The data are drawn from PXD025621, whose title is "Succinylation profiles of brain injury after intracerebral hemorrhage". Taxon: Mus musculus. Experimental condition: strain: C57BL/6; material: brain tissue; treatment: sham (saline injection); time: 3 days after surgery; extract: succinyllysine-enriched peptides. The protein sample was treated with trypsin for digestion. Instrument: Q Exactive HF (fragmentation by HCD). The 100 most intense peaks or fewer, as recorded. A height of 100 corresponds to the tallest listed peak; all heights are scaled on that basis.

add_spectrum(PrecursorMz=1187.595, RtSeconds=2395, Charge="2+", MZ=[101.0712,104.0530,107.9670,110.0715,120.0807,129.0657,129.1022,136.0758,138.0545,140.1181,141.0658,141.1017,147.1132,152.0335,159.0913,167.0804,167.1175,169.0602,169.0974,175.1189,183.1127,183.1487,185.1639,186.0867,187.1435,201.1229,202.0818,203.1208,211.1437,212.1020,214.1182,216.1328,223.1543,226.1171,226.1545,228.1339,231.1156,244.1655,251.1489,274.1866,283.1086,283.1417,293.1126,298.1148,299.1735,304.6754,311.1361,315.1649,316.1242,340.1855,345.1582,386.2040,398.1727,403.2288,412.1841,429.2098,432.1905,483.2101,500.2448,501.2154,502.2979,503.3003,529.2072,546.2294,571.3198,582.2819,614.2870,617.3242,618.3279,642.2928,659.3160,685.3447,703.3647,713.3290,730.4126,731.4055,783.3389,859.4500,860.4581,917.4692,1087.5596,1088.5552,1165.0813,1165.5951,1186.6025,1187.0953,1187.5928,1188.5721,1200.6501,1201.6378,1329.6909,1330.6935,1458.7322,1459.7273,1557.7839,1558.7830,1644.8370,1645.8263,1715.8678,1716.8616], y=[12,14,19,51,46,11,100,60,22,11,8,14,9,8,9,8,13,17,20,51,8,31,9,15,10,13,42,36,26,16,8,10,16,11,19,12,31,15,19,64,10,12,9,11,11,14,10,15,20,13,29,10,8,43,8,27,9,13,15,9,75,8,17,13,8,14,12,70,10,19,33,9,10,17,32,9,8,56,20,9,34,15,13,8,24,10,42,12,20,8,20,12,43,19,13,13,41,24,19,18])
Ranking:
#1 MVNSNLASVEELK(+100.02)EIDVEVR [99%]
Modified residues: succinylation on K13 | Monoisotopic mass: 2373.1734 Da | Intensity explained: 55% | Bonds covered: 18 of 19 | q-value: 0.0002 | Protein match: Pyruvate dehydrogenase E1 component subunit alpha, somatic form, mitochondrial (Pdha1, P35486) | Protein's organism: Mus musculus | Neutral mass: 2373.175 Da
Ion assignments: 104.05 is M immonium; 175.12 is y1+; 202.08 is int(NS); 203.12 is a2+; 214.12 is int(VN); 228.13 is int(NL); 231.12 is b2+; 274.19 is y2+; 298.11 is int(NSN-H2O); 299.17 is int(NLA); 315.16 is int(SNL); 316.12 is int(NSN); 345.16 is b3+; 386.20 is y3-NH3+; 403.23 is y3+; 429.21 is int(NSNL); 432.19 is b4+; 502.30 is y4+; 503.30 is y4+ isotope; 529.21 is b5-NH3+; 546.23 is b5+; 617.32 is y5+; 618.33 is y5+ isotope; 642.29 is b6-NH3+; 659.32 is b6+; 713.33 is b7-NH3+; 730.41 is y6+; 859.45 is y7+; 860.46 is y7+ isotope; 1087.56 is y8+; 1088.56 is y8+ isotope; 1187.59 is precursor++; 1200.65 is y9+; 1329.69 is y10+; 1330.69 is y10+ isotope; 1458.73 is y11+; 1459.73 is y11+ isotope; 1557.78 is y12+; 1558.78 is y12+ isotope; 1644.84 is y13+; 1645.83 is y13+ isotope; 1715.87 is y14+; 1716.86 is y14+ isotope